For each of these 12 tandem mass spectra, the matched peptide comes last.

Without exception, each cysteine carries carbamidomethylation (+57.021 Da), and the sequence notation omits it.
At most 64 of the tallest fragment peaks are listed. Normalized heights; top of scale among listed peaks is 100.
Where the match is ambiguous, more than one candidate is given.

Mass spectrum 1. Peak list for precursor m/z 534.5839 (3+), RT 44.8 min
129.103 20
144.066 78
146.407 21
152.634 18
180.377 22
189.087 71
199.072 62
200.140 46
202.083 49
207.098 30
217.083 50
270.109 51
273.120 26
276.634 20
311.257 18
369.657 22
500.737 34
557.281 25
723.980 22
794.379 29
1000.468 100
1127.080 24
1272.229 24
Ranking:
1) DTASNIGQDLHDKTS - 90%
Elemental formula: C64H104N20O28 | Calculated monoisotopic mass: 1600.7329 Da | Source protein: Ankyrin-1-like isoform X1 (LOC113497879, A0A7E5VYS0) | Taxon: Trichoplusia ni
What each peak is: 207.10 is y2 | 1000.47 is y9 | 500.74 is y9 2+ | 557.28 is y10 2+ | 217.08 is b2 | 199.07 is b2-H2O | 270.11 is b3-H2O | 189.09 is a2 | 202.08 is int. SN | 273.12 is int. ASN

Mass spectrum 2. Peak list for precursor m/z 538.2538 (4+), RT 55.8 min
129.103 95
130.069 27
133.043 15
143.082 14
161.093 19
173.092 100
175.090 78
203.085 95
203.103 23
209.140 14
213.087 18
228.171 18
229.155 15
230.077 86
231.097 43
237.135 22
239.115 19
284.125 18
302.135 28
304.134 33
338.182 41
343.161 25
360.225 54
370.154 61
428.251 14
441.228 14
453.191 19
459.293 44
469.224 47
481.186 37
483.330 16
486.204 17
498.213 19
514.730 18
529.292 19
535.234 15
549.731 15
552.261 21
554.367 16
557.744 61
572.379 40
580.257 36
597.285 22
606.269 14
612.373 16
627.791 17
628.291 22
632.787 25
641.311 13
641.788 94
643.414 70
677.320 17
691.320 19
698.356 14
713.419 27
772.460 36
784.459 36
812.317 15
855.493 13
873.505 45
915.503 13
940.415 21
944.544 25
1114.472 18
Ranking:
1) DNLKMCQHSPAVQMTHVPG - 90%
Elemental formula: C89H144N28O28S3 | Calculated monoisotopic mass: 2148.9867 Da | Source protein: Histone deacetylase (LOC113503209, A0A7E5WJI4) | Taxon: Trichoplusia ni
What each peak is: 173.09 is y2 | 641.31 is y6 | 230.08 is b2 | 343.16 is b3 | 1114.47 is b9 | 557.74 is b9 2+ | 606.27 is b10 2+ | 641.79 is b11 2+ | 691.32 is b12 2+ | 632.79 is b11-H2O 2+ | 338.18 is int. THV | 370.15 is int. MTH | 469.22 is int. MTHV | 498.21 is int. QMTH | 133.04 is C(cam) immonium

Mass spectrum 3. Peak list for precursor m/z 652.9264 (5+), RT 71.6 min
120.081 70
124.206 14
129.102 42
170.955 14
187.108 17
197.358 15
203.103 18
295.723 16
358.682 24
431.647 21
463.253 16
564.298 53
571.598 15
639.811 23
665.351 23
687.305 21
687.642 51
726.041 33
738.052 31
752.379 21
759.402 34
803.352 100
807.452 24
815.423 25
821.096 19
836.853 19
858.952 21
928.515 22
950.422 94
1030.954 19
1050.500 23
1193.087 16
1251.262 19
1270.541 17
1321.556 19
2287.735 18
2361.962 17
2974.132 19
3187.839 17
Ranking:
1) DVRDTTDFVTTEKQNLIKESTSSTTSQTK - 90%
Elemental formula: C135H226N38O55 | Calculated monoisotopic mass: 3259.6056 Da | Source protein: Titin isoform X1 (LOC113495447, A0A7E5VNR1) | Taxon: Trichoplusia ni
What each peak is: 463.25 is y4 | 564.30 is y5 | 665.35 is y6 | 752.38 is y7 | 738.05 is y20 3+ | 803.35 is b7 | 950.42 is b8 | 129.10 is y1-H2O | 187.11 is a2 | 120.08 is F immonium

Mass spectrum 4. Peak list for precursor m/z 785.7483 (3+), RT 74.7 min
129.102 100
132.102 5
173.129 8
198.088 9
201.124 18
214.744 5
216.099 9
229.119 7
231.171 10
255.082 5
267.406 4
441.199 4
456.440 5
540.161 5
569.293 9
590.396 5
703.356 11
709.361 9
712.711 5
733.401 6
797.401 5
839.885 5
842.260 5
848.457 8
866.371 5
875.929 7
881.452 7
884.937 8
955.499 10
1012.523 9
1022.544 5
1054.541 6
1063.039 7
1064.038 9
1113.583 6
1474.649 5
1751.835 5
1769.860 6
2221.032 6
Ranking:
1) DIKPDVEPKKLDSIDSENTVL - 90%
Elemental formula: C102H171N25O38 | Calculated monoisotopic mass: 2354.2217 Da | Source protein: Zinc finger protein on ecdysone puffs isoform X1 (LOC113494806, A0A7E5VLA1) | Taxon: Trichoplusia ni
What each peak is: 132.10 is y1 | 231.17 is y2 | 229.12 is b2 | 569.29 is b5 | 797.40 is b7 | 1022.54 is b9 | 733.40 is b13 2+ | 955.50 is b17 2+ | 1012.52 is b18 2+ | 1063.04 is b19 2+ | 201.12 is a2 | 441.20 is int. PDVE

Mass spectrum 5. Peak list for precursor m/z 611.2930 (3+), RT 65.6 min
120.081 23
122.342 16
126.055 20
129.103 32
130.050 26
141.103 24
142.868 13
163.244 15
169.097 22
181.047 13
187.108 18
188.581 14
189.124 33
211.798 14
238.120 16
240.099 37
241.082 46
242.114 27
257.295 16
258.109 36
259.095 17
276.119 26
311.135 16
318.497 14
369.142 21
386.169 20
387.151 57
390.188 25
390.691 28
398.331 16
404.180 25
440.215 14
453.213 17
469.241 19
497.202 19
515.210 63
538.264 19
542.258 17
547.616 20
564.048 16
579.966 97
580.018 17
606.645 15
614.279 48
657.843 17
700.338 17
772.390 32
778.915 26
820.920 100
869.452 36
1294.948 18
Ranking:
1) (+42.01)-SEQQVGSAPASAAASATSVA - 90%
Elemental formula: C74H122N22O32 | Calculated monoisotopic mass: 1830.8596 Da | Source protein: Elongin-C (LOC113494207, A0A7E5VIX7) | Taxon: Trichoplusia ni
What each peak is: 189.12 is y2 | 130.05 is b1 | 259.10 is b2 | 387.15 is b3 | 515.21 is b4 | 614.28 is b5 | 241.08 is b2-H2O | 369.14 is b3-H2O | 497.20 is b4-H2O | 386.17 is int. EQQ | 469.24 is int. PASAAA

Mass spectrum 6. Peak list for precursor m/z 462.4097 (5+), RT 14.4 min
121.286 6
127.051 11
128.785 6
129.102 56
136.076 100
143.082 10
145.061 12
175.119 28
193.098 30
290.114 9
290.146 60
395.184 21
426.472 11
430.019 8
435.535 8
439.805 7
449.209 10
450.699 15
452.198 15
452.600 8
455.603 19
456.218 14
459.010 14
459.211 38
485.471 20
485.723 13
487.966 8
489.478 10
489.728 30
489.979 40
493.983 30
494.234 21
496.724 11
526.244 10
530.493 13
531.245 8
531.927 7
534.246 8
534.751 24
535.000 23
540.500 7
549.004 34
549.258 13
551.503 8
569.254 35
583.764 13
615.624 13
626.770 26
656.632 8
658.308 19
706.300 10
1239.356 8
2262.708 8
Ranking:
1) DGYQNRHGKDGYQNRGGDDR - 90%
Elemental formula: C92H138N36O35 | Calculated monoisotopic mass: 2307.0125 Da | Source protein: Caprin homolog (LOC113508429, A0A7E5X247) | Taxon: Trichoplusia ni
What each peak is: 175.12 is y1 | 290.15 is y2 | 395.18 is y7 2+ | 459.21 is y8 2+ | 569.25 is y10 2+ | 626.77 is y11 2+ | 615.62 is y16 3+ | 658.31 is y17 3+ | 450.70 is y8-NH3 2+ | 145.06 is a2 | 459.01 is p-NH3 5+ | 136.08 is Y immonium

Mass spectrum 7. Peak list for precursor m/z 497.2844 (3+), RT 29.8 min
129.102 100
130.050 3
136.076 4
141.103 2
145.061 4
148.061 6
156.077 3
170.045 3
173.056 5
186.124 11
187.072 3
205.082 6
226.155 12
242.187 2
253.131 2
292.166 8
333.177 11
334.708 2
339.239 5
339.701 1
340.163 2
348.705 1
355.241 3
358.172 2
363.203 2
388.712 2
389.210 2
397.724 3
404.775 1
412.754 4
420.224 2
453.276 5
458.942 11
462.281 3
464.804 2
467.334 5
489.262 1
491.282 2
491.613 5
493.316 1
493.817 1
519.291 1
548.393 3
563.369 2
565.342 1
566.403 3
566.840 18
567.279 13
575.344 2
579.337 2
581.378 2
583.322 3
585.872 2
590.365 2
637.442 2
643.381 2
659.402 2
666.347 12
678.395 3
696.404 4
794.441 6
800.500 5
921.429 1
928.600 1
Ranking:
1) DGGKPKIKVAYKGE - 99%
Elemental formula: C67H112N18O20 | Calculated monoisotopic mass: 1488.8300 Da
What each peak is: 148.06 is y1 | 205.08 is y2 | 333.18 is y3 | 567.28 is y5 | 666.35 is y6 | 794.44 is y7 | 397.72 is y7 2+ | 566.84 is y10 2+ | 659.40 is y12 2+ | 458.94 is y13 3+ | 173.06 is b2 | 358.17 is b4 | 583.32 is b6 | 292.17 is b6 2+ | 696.40 is b7 | 348.71 is b7 2+ | 412.75 is b8 2+ | 579.34 is b11 2+ | 643.38 is b12 2+ | 130.05 is y1-H2O | 187.07 is y2-H2O | 389.21 is y7-NH3 2+ | 340.16 is b4-H2O | 678.40 is b7-H2O | 339.70 is b7-H2O 2+ | 145.06 is a2 | 491.28 is p-H2O 3+ | 491.61 is p-NH3 3+ | 186.12 is int. GK | 226.16 is int. KP | 242.19 is int. KI | 339.24 is int. PKI | 363.20 is int. AYK | 420.22 is int. AYKG | 467.33 is int. KPKI | 566.40 is int. PKIKV | 637.44 is int. PKIKVA | 136.08 is Y immonium

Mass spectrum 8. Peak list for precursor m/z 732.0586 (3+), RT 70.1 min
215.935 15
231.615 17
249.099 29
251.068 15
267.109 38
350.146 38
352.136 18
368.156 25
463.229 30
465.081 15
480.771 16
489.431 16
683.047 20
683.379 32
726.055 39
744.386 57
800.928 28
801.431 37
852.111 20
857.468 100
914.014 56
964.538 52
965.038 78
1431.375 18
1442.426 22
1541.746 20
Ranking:
1) (+42.01)-SHTILLVQPGPRPETRTYS - 90%
Elemental formula: C97H156N28O30 | Calculated monoisotopic mass: 2193.1542 Da | Source protein: Enhancer of rudimentary homolog (LOC113498712, A0A7E5W1Z3) | Taxon: Trichoplusia ni
What each peak is: 744.39 is y13 2+ | 800.93 is y14 2+ | 857.47 is y15 2+ | 914.01 is y16 2+ | 964.54 is y17 2+ | 267.11 is b2 | 368.16 is b3 | 249.10 is b2-H2O | 350.15 is b3-H2O | 463.23 is b4-H2O | 726.06 is p-H2O 3+ | 801.43 is y14 2+ 13C | 965.04 is y17 2+ 13C

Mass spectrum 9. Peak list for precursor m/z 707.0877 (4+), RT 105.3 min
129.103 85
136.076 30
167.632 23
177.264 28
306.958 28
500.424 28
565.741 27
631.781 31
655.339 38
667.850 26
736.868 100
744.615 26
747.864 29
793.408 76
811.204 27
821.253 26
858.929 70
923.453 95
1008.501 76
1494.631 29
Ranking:
1) DCKAYATGLEMLYNKMWQRYARG - 90%
Elemental formula: C124H189N35O35S3 | Calculated monoisotopic mass: 2824.3247 Da | Source protein: protein O-GlcNAc transferase (LOC113498372, A0A7E5W1N0) | Taxon: Trichoplusia ni
What each peak is: 655.34 is y10 2+ | 736.87 is y11 2+ | 793.41 is y12 2+ | 858.93 is y13 2+ | 923.45 is y14 2+ | 1008.50 is y16 2+ | 136.08 is Y immonium

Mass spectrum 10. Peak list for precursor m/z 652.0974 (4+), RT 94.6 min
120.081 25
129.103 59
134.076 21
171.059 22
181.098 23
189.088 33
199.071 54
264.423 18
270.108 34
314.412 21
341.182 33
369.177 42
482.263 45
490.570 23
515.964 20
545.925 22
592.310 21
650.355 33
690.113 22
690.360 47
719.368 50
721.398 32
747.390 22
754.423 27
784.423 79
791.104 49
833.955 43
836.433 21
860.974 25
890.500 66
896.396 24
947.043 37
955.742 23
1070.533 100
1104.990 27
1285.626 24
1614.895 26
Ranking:
1) DTQPGDVIIVLQQKPHDIFQRTG - 90%
Elemental formula: C115H185N33O36 | Calculated monoisotopic mass: 2604.3660 Da | Source protein: DnaJ homolog subfamily A member 2-like (LOC113501015, A0A7E5WAV9) | Taxon: Trichoplusia ni
What each peak is: 721.40 is y6 | 836.43 is y7 | 1070.53 is y9 | 784.42 is y13 2+ | 833.96 is y14 2+ | 890.50 is y15 2+ | 947.04 is y16 2+ | 754.42 is y20 3+ | 719.37 is y12-NH3 2+ | 199.07 is b2-H2O | 1614.90 is b15-H2O | 189.09 is a2 | 270.11 is int. PGD | 369.18 is int. PGDV | 482.26 is int. PGDVI | 120.08 is F immonium

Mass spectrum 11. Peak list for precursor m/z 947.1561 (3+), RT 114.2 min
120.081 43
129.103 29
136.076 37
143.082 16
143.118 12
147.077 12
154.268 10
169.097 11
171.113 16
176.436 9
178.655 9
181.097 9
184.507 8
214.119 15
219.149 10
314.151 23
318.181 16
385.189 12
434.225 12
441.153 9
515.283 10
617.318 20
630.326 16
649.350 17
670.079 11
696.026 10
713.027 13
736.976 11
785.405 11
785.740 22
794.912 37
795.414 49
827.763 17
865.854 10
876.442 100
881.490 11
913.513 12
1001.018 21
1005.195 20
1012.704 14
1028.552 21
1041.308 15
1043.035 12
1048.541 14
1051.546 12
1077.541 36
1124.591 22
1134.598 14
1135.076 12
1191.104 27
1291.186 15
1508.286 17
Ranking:
1) DERAKPLAFPTAGYAYPFSALNVAAAAG - 90%
Elemental formula: C131H195N33O38 | Calculated monoisotopic mass: 2838.4341 Da | Source protein: Uncharacterized protein LOC113495989 isoform X1 (LOC113495989, A0A7E5VRB3) | Taxon: Trichoplusia ni
What each peak is: 147.08 is y2 | 881.49 is b8 | 1028.55 is b9 | 649.35 is b12 2+ | 794.91 is b15 2+ | 876.44 is b16 2+ | 1077.54 is b20 2+ | 1191.10 is b22 2+ | 214.12 is int. AAA | 630.33 is int. PFSALN | 120.08 is F immonium | 136.08 is Y immonium | 795.41 is b15 2+ 13C

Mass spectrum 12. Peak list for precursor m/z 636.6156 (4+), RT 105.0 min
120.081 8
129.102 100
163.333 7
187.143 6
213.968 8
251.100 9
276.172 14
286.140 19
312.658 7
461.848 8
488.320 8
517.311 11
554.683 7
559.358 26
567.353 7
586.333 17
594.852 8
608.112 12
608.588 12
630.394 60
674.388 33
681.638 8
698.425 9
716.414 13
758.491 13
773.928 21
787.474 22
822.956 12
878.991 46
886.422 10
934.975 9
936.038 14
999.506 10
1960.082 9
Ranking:
1) DGLFKIIPLDKDSTELKAASLRL - 90%
Elemental formula: C115H195N29O35 | Calculated monoisotopic mass: 2542.4370 Da | Source protein: DNA damage-binding protein 1 (LOC113492460, A0A7E5VBV3) | Taxon: Trichoplusia ni
What each peak is: 488.32 is y4 | 559.36 is y5 | 630.39 is y6 | 758.49 is y7 | 594.85 is y11 2+ | 716.41 is y13 2+ | 773.93 is y14 2+ | 878.99 is y16 2+ | 586.33 is y16 3+ | 286.14 is b3 | 674.39 is b6 | 787.47 is b7 | 276.17 is int. FK | 120.08 is F immonium

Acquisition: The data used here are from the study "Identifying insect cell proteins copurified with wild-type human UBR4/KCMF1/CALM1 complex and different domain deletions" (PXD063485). organism=Trichoplusia ni. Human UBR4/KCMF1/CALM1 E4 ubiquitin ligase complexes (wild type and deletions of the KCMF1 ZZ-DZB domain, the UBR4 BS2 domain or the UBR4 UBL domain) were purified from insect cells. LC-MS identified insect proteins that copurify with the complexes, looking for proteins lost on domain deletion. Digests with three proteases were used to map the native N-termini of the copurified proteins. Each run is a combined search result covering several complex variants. Experimental condition: strain: High Five cells; material: purified recombinant human UBR4/KCMF1/CALM1 complex with copurified insect proteins; extract: HisTrap affinity and size-exclusion purification. Proteins were subjected to digestion with Asp-N. Mass spectrometer Orbitrap Exploris 480, fragmentation HCD.